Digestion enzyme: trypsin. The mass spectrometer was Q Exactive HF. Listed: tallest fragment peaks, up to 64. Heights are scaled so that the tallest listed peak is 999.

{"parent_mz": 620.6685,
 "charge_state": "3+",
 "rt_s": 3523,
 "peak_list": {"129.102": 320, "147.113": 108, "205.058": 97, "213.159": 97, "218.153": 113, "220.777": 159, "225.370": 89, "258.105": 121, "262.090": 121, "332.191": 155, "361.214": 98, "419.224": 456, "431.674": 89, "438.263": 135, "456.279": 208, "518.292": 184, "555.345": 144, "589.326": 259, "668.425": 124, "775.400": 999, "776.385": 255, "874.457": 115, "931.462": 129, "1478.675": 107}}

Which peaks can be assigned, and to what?
147.113 [y1] | 218.153 [y2] | 332.191 [y3] | 419.224 [y4] | 518.292 [y5] | 589.326 [y6] | 775.400 [y8] | 874.457 [y9] | 931.462 [y10] | 456.279 [b4] | 555.345 [b5] | 668.425 [b6] | 129.102 [y1-H2O] | 438.263 [b4-H2O] | 213.159 [internal IV] | 258.105 [internal GEA]

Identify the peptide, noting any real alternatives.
{"VDKIVLNM[Oxidation]GVGEAVSNAK": "99%"}